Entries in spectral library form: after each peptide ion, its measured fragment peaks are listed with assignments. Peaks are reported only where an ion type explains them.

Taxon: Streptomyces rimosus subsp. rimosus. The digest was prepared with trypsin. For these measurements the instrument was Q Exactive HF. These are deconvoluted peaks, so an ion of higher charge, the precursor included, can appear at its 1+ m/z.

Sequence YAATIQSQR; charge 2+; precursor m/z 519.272
112.09 1 [immonium R-NH3]
136.08 82 [immonium Y]
137.08 5 [immonium Y iso1]
145.10 8 [internal AT-CO]
155.08 2 [internal AT-H2O]
158.09 2 [y1-NH3]
173.09 8 [internal AT]
175.12 14 [y1]
187.14 2 [internal TI-CO]
197.13 1 [internal TI-H2O]
207.11 67 [a2]
215.14 3 [internal TI]
226.12 3 [internal AAT-H2O]
235.11 55 [b2]
244.13 2 [internal AAT]
286.15 1 [y2-NH3]
306.15 9 [b3]
316.18 4 [y5++]
373.18 2 [y3-NH3]
389.18 6 [b4-H2O]
390.21 16 [y3]
393.22 4 [y7-H2O++]
407.19 3 [b4]
500.26 2 [y4-H2O]
614.33 1 [y5-NH3]
631.35 35 [y5]
732.40 49 [y6]
785.43 5 [y7-H2O]
786.42 3 [y7-NH3]
803.44 100 [y7]
856.46 7 [y8-H2O]
874.48 33 [y8]
How sure: firm, 99%

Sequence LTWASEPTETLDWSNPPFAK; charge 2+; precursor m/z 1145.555
159.09 40 [immonium W]
197.13 4 [b2-H2O]
215.14 4 [b2]
230.13 2 [internal WA-CO]
258.12 9 [internal WA]
288.14 6 [internal TW]
327.15 7 [internal WAS-H2O]
342.18 2 [internal PPF]
345.16 4 [internal WAS]
359.17 5 [internal TWA]
383.21 22 [b3-H2O]
401.22 8 [b3]
429.20 3 [internal PTET]
454.24 6 [b4-H2O]
462.27 9 [y4]
472.26 7 [b4]
542.28 4 [internal PTETL]
559.33 87 [y5]
656.35 3 [y6-NH3]
657.31 12 [internal PTETLD]
670.32 11 [b6-H2O]
673.37 14 [y6]
688.33 4 [b6]
760.40 15 [y7]
946.48 21 [y8]
1061.51 16 [y9]
1174.59 11 [y10]
1275.64 12 [y11]
1404.68 5 [y12]
1505.74 5 [y13]
1584.78 4 [y14-H2O]
1585.77 9 [y14-NH3]
1602.78 100 [y14]
1713.82 4 [y15-H2O]
1731.83 10 [y15]
1818.86 19 [y16]
1889.90 2 [y17]
1890.89 4 [y17 iso1]
How sure: firm, 99%

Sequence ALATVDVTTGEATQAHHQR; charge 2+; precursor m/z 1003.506
145.10 1 [internal AT-CO]
157.13 8 [a2]
173.09 6 [internal AT]
175.12 12 [y1]
185.13 18 [b2]
200.10 1 [internal QA]
254.15 3 [internal ATV-H2O]
256.17 12 [b3]
268.16 3 [internal LAT-H2O]
272.16 1 [internal ATV]
286.18 3 [internal LAT]
303.18 10 [y2]
316.15 8 [internal TVD]
339.20 26 [b4-H2O]
357.21 16 [b4]
387.19 13 [internal ATVD]
428.29 2 [a5]
438.27 15 [b5-H2O]
440.24 31 [y3]
456.29 3 [b5]
553.30 10 [b6-H2O]
567.77 2 [y10++]
571.31 15 [b6]
577.30 22 [y4]
648.33 15 [y5]
652.37 7 [b7-H2O]
670.38 3 [b7]
759.38 1 [y6-NH3]
775.87 5 [y14++]
776.39 10 [y6]
859.43 1 [y7-H2O]
867.43 3 [y16-NH3++]
877.44 16 [y7]
902.94 2 [y17-NH3++]
911.45 9 [y17++]
948.48 27 [y8]
1077.53 11 [y9]
1134.54 46 [y10]
1217.58 6 [y11-H2O]
1235.59 51 [y11]
1318.63 4 [y12-H2O]
1319.62 7 [y12-NH3]
1336.64 100 [y12]
1435.71 35 [y13]
1533.71 3 [y14-NH3]
1550.74 76 [y14]
1566.80 2 [b16]
1649.81 25 [y15]
1750.85 16 [y16]
1821.87 2 [y17]
How sure: firm, 99%

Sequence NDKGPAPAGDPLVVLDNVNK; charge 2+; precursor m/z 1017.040
141.10 5 [internal PA-CO]
147.11 7 [y1]
155.08 5 [internal GP]
169.10 6 [internal PA]
185.16 5 [internal LV-CO]
211.14 4 [internal PL]
213.16 9 [internal LV]
226.12 16 [internal GPA]
230.08 10 [b2]
244.13 11 [y2-NH3]
261.16 30 [y2]
329.15 5 [internal DNV]
341.15 24 [b3-NH3]
343.16 7 [internal LDN]
354.22 10 [internal KGPA]
358.17 9 [b3]
360.23 6 [y3]
397.18 8 [b4-H2O]
415.20 20 [b4]
442.23 5 [internal VLDN]
474.27 21 [y4]
509.24 5 [internal PAPAGD]
555.30 4 [a6]
565.28 6 [b6-H2O]
566.26 14 [b6-NH3]
583.29 37 [b6]
589.30 18 [y5]
616.82 6 [b13++]
702.38 25 [y6]
751.38 4 [b8]
801.45 30 [y7]
900.52 7 [y8]
923.42 40 [b10]
1110.66 79 [y10]
1133.56 10 [b12]
1232.62 9 [b13]
1282.71 15 [y12]
1331.71 11 [b14]
1353.74 9 [y13]
1426.76 4 [b15-H2O]
1433.77 7 [y14-NH3]
1444.78 5 [b15]
1450.80 100 [y14]
1559.81 6 [b16]
1618.88 23 [y16]
1675.91 41 [y17]
1804.01 28 [y18]
How sure: firm, 99%

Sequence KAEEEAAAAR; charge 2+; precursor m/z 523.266
84.08 100 [immonium K-NH3]
101.11 3 [a1]
175.12 10 [y1]
183.11 3 [b2-NH3]
200.14 6 [b2]
311.18 4 [b3-H2O]
459.27 6 [y5]
514.76 7 [precursor-NH3++]
588.31 6 [y6]
717.35 9 [y7]
846.40 21 [y8]
917.43 40 [y9]
1045.53 58 [precursor]
How sure: firm, 99%

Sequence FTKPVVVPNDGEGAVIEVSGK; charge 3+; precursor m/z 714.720
169.13 14 [internal PV-CO]
184.11 7 [internal PN-CO]
185.17 6 [internal VI-CO]
187.07 5 [internal GE]
197.13 26 [internal PV]
201.12 15 [internal EV-CO]
204.13 16 [y2]
212.10 28 [internal PN]
213.16 7 [internal VI]
221.13 6 [a2]
228.13 11 [internal GAV]
229.12 18 [internal EV]
230.15 6 [internal TK]
243.13 8 [internal IE]
291.17 53 [y3]
296.20 48 [internal PVV]
325.22 4 [internal KPV]
327.13 48 [internal PND]
342.20 12 [internal VIE]
357.18 6 [internal EGAV]
359.21 5 [b3-H2O]
377.22 4 [b3]
384.15 12 [internal PNDG]
390.24 35 [y4]
395.27 35 [internal PVVV]
424.29 14 [internal KPVV]
501.27 8 [y5-H2O]
513.20 22 [internal PNDGE]
519.28 42 [y5]
570.22 8 [internal PNDGEG]
573.34 9 [b5]
632.36 64 [y6]
644.41 9 [a6]
654.40 11 [b6-H2O]
672.41 44 [b6]
731.43 49 [y7]
743.49 6 [a7]
753.47 27 [b7-H2O]
771.48 69 [b7]
802.47 19 [y8]
859.49 100 [y9]
988.53 16 [y10]
1045.55 33 [y11]
1142.57 4 [y12-H2O]
1154.62 4 [b11]
1160.58 28 [y12]
1257.61 5 [y13-NH3]
1274.63 21 [y13]
1353.66 19 [y14-H2O]
1371.68 83 [y14]
How sure: firm, 98%